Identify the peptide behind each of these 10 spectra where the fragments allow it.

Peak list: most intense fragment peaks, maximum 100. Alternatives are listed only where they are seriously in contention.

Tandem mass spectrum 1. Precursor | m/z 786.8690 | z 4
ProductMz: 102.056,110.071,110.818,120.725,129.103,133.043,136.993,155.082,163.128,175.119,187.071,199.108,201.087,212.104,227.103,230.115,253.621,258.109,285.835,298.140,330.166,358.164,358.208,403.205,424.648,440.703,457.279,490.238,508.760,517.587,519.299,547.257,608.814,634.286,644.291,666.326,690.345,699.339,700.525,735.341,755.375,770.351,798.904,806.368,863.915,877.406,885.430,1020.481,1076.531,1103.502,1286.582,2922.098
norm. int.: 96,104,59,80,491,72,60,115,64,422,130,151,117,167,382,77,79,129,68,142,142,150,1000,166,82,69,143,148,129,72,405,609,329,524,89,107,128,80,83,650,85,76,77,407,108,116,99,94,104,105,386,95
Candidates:
  EAGKKPVAGEEAETQAEGAEGPEAATSGSGGGGR with an M+2 precursor - fairly high, 90%
Calculated monoisotopic mass: 3141.4447 Da
Matched intensity: 49%
Cleavages seen: 13 of 33
Ions assigned: 102.056 -> a1, 155.082 -> int. GP, 175.119 -> y1, 187.071 -> int. GE, 199.108 -> int. PE-CO, 201.087 -> b2, 227.103 -> int. PE, 230.115 -> a3, 258.109 -> b3, 298.140 -> int. PEA, 403.205 -> y5, 490.238 -> y6, 547.257 -> y7, 634.286 -> y8, 690.345 -> b14-H2O²⁺, 699.339 -> b14²⁺, 735.341 -> y9, 798.904 -> b16²⁺, 806.368 -> y10, 877.406 -> y11, 1020.481 -> b21²⁺, 1103.502 -> y13

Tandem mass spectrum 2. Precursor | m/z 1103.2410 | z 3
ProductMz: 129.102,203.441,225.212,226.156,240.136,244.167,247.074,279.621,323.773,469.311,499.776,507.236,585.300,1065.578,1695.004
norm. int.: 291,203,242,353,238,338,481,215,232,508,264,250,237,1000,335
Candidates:
  MDIDSGPVVGGMGIEQMLALLLPEIGAEPKPK with an M+2 precursor - low, 45%
  MDIDSGPVVGGMGIEQ[Deamidated]MLALLLPEIGAEPKPK with an M+1 precursor - very low, 10%
Ions assigned, taking the likeliest candidate: 129.102 -> y1-H2O, 226.156 -> y2-H2O, 244.167 -> y2, 247.074 -> b2, 469.311 -> y4, 1065.578 -> y10

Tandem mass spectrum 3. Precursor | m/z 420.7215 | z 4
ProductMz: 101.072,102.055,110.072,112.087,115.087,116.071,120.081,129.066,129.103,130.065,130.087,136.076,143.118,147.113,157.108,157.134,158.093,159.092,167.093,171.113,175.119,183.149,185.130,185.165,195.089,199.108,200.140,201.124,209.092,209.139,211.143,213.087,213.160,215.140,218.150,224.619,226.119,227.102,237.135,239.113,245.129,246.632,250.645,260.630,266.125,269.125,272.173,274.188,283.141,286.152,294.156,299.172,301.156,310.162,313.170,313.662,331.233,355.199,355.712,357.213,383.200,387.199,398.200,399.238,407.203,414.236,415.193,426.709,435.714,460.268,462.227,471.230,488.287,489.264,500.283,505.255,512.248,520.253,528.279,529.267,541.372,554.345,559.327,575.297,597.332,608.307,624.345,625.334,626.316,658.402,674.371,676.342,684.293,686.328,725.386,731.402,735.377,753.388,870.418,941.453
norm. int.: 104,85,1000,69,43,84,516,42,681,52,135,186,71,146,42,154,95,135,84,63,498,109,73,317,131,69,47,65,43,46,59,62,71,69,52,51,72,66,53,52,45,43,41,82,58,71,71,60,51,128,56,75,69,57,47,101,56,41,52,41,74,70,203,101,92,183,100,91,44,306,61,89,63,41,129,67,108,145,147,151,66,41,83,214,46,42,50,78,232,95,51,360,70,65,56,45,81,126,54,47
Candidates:
  LEREPLAGHTDWVR with an M+1 precursor - high, 99%
Calculated monoisotopic mass: 1677.8587 Da
Matched intensity: 40%
Cleavages seen: 11 of 13
Ions assigned: 102.055 -> immonium E, 110.072 -> immonium H, 112.087 -> immonium R-NH3, 157.108 -> y1-H2O, 158.093 -> y1-NH3, 159.092 -> immonium W, 175.119 -> y1, 215.140 -> a2, 266.125 -> int. AGH, 274.188 -> y2, 313.170 -> b5²⁺, 398.200 -> y6-H2O²⁺, 399.238 -> b3, 407.203 -> y6²⁺, 415.193 -> int. ERE, 426.709 -> y7-H2O²⁺, 435.714 -> y7²⁺, 460.268 -> y3, 462.227 -> y8-H2O²⁺, 471.230 -> y8²⁺, 500.283 -> a4, 512.248 -> int. EREP, 528.279 -> b4, 575.297 -> y4, 597.332 -> a5, 608.307 -> b5-NH3, 625.334 -> b5, 676.342 -> y5, 870.418 -> y7, 941.453 -> y8

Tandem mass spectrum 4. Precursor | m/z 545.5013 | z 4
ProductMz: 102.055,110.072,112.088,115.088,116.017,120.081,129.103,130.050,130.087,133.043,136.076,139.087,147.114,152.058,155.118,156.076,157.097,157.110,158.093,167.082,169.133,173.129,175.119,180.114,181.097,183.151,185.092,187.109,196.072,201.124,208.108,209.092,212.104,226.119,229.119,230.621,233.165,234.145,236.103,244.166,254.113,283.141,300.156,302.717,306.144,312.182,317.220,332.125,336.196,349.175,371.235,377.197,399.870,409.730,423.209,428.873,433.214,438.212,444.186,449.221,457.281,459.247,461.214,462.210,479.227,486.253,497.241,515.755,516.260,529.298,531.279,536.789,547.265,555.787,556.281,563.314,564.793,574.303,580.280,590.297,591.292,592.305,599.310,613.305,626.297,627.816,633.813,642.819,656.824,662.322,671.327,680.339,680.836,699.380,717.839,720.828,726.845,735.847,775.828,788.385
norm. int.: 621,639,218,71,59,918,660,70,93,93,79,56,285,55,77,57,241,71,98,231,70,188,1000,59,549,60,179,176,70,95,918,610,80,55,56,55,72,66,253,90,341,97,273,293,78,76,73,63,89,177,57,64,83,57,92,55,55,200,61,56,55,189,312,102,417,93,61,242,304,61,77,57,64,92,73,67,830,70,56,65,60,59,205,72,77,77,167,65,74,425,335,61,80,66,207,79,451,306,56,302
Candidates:
  QPPSSIEGSS[Phospho]PSRPTMFHR with an M+1 precursor - fairly high, 85%
  QPPSSIEGS[Phospho]SPSRPTMFHR with an M+1 precursor - very low, 10%
Calculated monoisotopic mass: 2176.9725 Da
Matched intensity: 55%
Cleavages seen: 9 of 18
Ions assigned, taking the likeliest candidate: 102.055 -> immonium E, 110.072 -> immonium H, 112.088 -> immonium R-NH3, 120.081 -> immonium F, 157.097 -> int. PS-CO, 157.110 -> y1-H2O, 158.093 -> y1-NH3, 167.082 -> int. PS-H2O, 173.129 -> int. SI-CO, 175.119 -> y1, 185.092 -> int. PS, 201.124 -> int. SI, 208.108 -> b2-H2O, 209.092 -> b2-NH3, 226.119 -> b2, 300.156 -> int. IEG, 306.144 -> b3-NH3, 312.182 -> y2, 459.247 -> y3, 479.227 -> b5-H2O, 486.253 -> int. RPTM, 497.241 -> b5, 516.260 -> y8²⁺, 555.787 -> y9-H2O²⁺, 556.281 -> y9-NH3²⁺, 564.793 -> y9²⁺, 590.297 -> y4, 592.305 -> b6-H2O, 599.310 -> y10-H3PO4²⁺, 642.819 -> y11-H3PO4²⁺, 671.327 -> y12-H3PO4²⁺, 735.847 -> y13-H3PO4²⁺, 775.828 -> y13-H2O²⁺, 788.385 -> y6

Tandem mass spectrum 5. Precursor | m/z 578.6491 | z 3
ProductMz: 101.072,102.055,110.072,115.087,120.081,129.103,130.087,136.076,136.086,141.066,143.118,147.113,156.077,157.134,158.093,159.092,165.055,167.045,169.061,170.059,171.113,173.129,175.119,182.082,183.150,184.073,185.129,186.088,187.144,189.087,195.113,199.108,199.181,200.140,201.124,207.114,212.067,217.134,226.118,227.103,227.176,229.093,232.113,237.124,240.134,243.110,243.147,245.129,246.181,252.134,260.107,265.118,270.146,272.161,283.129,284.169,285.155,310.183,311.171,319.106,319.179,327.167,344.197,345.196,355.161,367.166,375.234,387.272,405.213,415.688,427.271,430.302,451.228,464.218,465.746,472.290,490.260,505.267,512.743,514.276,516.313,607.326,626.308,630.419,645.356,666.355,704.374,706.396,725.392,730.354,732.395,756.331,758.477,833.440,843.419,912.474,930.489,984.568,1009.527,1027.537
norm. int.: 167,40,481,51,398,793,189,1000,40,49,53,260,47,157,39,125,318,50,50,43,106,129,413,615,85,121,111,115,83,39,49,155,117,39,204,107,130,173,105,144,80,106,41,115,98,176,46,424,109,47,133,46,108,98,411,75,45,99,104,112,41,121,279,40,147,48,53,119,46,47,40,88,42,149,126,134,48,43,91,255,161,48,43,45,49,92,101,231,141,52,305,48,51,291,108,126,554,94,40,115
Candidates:
  YAKPFVPPTSEEVLR with an M+1 precursor - high, 99%
Calculated monoisotopic mass: 1731.9196 Da
Matched intensity: 34%
Cleavages seen: 9 of 14
Ions assigned: 102.055 -> immonium E, 120.081 -> immonium F, 136.076 -> immonium Y, 158.093 -> y1-NH3, 175.119 -> y1, 207.114 -> a2, 344.197 -> int. PFV, 345.196 -> b3-H2O, 387.272 -> y3, 465.746 -> y8²⁺, 472.290 -> int. KPFV, 505.267 -> y9-H2O²⁺, 514.276 -> y9²⁺, 516.313 -> y4, 607.326 -> b5, 645.356 -> y5, 706.396 -> b6, 732.395 -> y6, 833.440 -> y7, 912.474 -> y8-H2O, 930.489 -> y8, 1009.527 -> y9-H2O, 1027.537 -> y9

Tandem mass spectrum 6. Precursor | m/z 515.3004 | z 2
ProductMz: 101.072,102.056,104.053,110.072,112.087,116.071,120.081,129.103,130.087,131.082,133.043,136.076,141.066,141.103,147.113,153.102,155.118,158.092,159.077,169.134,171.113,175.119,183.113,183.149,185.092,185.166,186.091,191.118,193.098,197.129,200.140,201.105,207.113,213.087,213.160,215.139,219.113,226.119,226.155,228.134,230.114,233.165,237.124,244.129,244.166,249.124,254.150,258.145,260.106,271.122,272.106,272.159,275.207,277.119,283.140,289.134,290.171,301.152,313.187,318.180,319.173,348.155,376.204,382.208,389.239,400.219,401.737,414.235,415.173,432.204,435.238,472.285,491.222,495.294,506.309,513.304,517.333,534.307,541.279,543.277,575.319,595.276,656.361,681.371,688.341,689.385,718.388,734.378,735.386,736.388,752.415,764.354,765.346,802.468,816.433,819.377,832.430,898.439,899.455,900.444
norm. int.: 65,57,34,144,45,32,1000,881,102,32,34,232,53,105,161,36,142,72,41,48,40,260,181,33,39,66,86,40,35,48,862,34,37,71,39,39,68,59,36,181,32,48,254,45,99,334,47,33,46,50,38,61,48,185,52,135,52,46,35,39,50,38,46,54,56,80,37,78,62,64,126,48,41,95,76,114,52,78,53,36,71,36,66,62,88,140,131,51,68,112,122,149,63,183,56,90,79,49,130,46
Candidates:
  NILGDKVE[Methyl]K - medium, 75%
Ions assigned: 129.103 -> y1-H2O, 130.087 -> y1-NH3, 147.113 -> y1, 200.140 -> a2, 228.134 -> b2, 272.159 -> y2-H2O, 290.171 -> y2, 389.239 -> y3, 401.737 -> y7²⁺, 517.333 -> y4, 689.385 -> y6, 802.468 -> y7

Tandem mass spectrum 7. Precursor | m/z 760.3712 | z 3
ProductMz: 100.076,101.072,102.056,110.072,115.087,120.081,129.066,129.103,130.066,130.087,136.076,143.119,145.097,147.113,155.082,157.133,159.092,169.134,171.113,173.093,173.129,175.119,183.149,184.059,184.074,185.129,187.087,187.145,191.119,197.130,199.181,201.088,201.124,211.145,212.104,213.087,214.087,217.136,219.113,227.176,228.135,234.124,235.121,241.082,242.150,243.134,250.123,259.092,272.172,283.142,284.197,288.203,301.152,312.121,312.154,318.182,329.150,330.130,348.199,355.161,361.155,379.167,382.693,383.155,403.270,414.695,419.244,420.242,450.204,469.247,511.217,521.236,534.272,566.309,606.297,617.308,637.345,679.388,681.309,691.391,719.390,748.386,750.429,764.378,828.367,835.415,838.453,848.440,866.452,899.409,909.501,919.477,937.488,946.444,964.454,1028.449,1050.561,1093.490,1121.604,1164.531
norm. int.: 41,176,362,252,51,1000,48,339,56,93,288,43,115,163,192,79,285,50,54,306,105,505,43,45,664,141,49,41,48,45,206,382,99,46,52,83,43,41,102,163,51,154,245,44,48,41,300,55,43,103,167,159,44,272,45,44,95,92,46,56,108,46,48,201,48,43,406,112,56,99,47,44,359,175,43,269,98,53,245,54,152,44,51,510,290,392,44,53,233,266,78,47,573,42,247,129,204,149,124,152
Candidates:
  ATQAPHLFAIAEEAFM[Oxidation]DMLR with an M+1 precursor - high, 99%
Calculated monoisotopic mass: 2277.0922 Da
Matched intensity: 65%
Cleavages seen: 17 of 19
Ions assigned: 101.072 -> immonium Q, 102.056 -> immonium E, 110.072 -> immonium H, 120.081 -> immonium F, 145.097 -> a2, 155.082 -> b2-H2O, 157.133 -> int. AI-CO, 173.093 -> b2, 175.119 -> y1, 185.129 -> int. AI, 191.119 -> int. FA-CO, 201.088 -> int. AE, 219.113 -> int. FA, 235.121 -> int. PH, 241.082 -> int. EE-H2O, 259.092 -> int. EE, 283.142 -> b3-H2O, 288.203 -> y2, 301.152 -> b3, 312.121 -> int. AEE-H2O, 330.130 -> int. AEE, 355.161 -> b4-NH3, 382.693 -> y6-CH4SO²⁺, 414.695 -> y6²⁺, 419.244 -> y3, 450.204 -> y7²⁺, 469.247 -> b5, 534.272 -> y4, 566.309 -> int. PHLFA, 606.297 -> b6, 617.308 -> b12-NH3²⁺, 679.388 -> int. PHLFAI, 681.309 -> y5, 691.391 -> a7, 719.390 -> b7, 764.378 -> y6-CH4SO, 828.367 -> y6, 835.415 -> y7-CH4SO, 838.453 -> a8, 848.440 -> b8-H2O, 866.452 -> b8, 899.409 -> y7, 919.477 -> b9-H2O, 937.488 -> b9, 964.454 -> y8-CH4SO, 1028.449 -> y8, 1050.561 -> b10, 1121.604 -> b11, 1164.531 -> y10-CH4SO

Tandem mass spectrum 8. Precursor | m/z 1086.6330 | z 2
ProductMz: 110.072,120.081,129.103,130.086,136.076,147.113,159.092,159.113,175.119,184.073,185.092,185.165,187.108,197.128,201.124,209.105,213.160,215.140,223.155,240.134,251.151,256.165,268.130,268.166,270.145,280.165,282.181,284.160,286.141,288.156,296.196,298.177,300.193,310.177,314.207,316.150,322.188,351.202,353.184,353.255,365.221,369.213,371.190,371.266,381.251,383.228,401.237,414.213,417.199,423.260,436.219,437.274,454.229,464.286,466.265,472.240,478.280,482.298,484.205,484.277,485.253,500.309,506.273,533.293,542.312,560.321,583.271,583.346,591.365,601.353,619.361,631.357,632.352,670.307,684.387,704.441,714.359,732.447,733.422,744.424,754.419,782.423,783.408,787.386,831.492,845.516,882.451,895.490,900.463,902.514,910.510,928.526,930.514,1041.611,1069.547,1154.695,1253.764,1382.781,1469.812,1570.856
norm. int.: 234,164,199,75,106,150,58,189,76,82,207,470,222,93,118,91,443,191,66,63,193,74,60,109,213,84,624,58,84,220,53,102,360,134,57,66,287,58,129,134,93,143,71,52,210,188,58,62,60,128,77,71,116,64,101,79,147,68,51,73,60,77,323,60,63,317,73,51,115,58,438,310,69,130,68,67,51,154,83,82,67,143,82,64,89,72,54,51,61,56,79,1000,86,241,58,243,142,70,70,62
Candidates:
  LVSVTTTSEVLLPSIAHLYK with an M+1 precursor - fairly high, 90%
Calculated monoisotopic mass: 2170.2249 Da
Matched intensity: 66%
Cleavages seen: 13 of 19
Ions assigned: 110.072 -> immonium H, 129.103 -> y1-H2O, 130.086 -> y1-NH3, 136.076 -> immonium Y, 147.113 -> y1, 159.113 -> int. VS-CO, 185.092 -> int. PS, 185.165 -> a2, 187.108 -> int. VS, 201.124 -> int. VT, 209.105 -> int. AH, 213.160 -> b2, 223.155 -> int. HL-CO, 251.151 -> int. HL, 270.145 -> int. SVT-H2O, 280.165 -> int. LPS-H2O, 282.181 -> b3-H2O, 288.156 -> int. SVT, 298.177 -> int. LPS, 300.193 -> b3, 310.177 -> y2, 316.150 -> int. SEV, 322.188 -> int. IAH, 369.213 -> int. PSIA, 381.251 -> b4-H2O, 414.213 -> int. HLY, 417.199 -> int. TSEV, 423.260 -> y3, 482.298 -> b5-H2O, 485.253 -> int. AHLY, 500.309 -> b5, 506.273 -> int. PSIAH, 542.312 -> y4-H2O, 560.321 -> y4, 583.346 -> b6-H2O, 601.353 -> b6, 619.361 -> int. PSIAHL, 631.357 -> y5, 684.387 -> b7-H2O, 900.463 -> b9-H2O, 910.510 -> y8-H2O, 928.526 -> y8, 1041.611 -> y9, 1154.695 -> y10, 1253.764 -> y11

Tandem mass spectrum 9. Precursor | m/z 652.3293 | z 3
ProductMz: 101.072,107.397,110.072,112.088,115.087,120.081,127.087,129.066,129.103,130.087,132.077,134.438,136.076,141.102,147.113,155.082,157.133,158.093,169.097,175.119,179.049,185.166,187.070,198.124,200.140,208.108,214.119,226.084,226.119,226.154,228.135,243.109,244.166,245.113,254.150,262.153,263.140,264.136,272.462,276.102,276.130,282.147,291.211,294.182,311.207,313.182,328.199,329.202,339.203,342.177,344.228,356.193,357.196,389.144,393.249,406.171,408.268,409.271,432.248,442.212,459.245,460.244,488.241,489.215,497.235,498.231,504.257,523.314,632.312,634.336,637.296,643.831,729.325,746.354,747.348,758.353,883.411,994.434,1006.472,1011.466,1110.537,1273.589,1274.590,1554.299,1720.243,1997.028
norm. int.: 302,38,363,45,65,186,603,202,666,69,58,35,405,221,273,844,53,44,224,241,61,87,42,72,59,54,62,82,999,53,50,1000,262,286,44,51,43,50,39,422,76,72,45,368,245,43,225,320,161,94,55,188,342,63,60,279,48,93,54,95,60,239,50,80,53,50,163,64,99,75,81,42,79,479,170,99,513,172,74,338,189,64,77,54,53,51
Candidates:
  GPALVNQYVQHNQNQSR with an M+2 precursor - high, 99%
Calculated monoisotopic mass: 1951.9613 Da
Matched intensity: 59%
Cleavages seen: 13 of 16
Ions assigned: 101.072 -> immonium Q, 110.072 -> immonium H, 112.088 -> immonium R-NH3, 127.087 -> a2, 136.076 -> immonium Y, 141.102 -> int. PA-CO, 155.082 -> b2, 158.093 -> y1-NH3, 169.097 -> int. PA, 175.119 -> y1, 198.124 -> a3, 200.140 -> int. VQ-CO, 208.108 -> b3-H2O, 214.119 -> int. VN, 226.119 -> b3, 228.135 -> int. VQ, 243.109 -> int. NQ, 262.153 -> y2, 263.140 -> int. YV, 311.207 -> a4, 339.203 -> b4, 342.177 -> int. VNQ, 406.171 -> int. NQY, 442.212 -> y7²⁺, 497.235 -> y8-H2O²⁺, 504.257 -> y4, 632.312 -> y5, 637.296 -> y10²⁺, 729.325 -> y6-NH3, 746.354 -> y6, 758.353 -> y12²⁺, 883.411 -> y7, 994.434 -> y8-NH3, 1011.466 -> y8, 1110.537 -> y9, 1273.589 -> y10, 1274.590 -> y10 13C

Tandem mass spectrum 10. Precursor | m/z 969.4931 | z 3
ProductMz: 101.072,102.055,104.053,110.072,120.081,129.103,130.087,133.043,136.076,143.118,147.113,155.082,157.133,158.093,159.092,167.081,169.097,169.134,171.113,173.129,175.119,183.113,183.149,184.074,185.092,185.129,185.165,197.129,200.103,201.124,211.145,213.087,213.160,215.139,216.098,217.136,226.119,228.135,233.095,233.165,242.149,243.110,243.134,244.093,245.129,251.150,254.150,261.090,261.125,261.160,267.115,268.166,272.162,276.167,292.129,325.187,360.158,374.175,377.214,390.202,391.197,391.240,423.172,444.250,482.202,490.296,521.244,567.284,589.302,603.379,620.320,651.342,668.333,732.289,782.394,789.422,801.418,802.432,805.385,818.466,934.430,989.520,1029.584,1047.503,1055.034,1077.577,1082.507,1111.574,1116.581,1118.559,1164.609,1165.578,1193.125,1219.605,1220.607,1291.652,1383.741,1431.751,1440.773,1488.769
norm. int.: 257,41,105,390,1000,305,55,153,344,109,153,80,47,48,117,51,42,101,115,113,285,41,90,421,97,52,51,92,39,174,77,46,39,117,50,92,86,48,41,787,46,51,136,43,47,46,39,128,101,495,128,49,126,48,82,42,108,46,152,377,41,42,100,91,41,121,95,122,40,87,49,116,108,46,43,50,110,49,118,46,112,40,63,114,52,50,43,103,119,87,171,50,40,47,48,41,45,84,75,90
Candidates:
  FLEMVLM[Oxidation]LTADHGPAVSGAMNTIITTR with an M+1 precursor - high, 98%
Calculated monoisotopic mass: 2904.4548 Da
Matched intensity: 43%
Cleavages seen: 15 of 26
Ions assigned: 102.055 -> immonium E, 104.053 -> immonium M, 110.072 -> immonium H, 120.081 -> immonium F, 158.093 -> y1-NH3, 175.119 -> y1, 216.098 -> int. SGA, 226.119 -> int. GPA, 233.165 -> a2, 261.160 -> b2, 268.166 -> int. PAV, 276.167 -> y2, 325.187 -> int. GPAV, 360.158 -> int. EMV, 374.175 -> int. LEM, 377.214 -> y3, 390.202 -> b3, 490.296 -> y4, 521.244 -> b4, 603.379 -> y5, 620.320 -> b5, 818.466 -> y7, 1077.577 -> y10, 1164.609 -> y11, 1165.578 -> b10, 1193.125 -> y23²⁺, 1431.751 -> y14, 1488.769 -> y15

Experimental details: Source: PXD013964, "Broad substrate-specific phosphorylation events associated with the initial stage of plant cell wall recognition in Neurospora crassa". In terms of species, the sample is from Neurospora crassa. The protease used was trypsin. The instrument in this experiment was Q Exactive.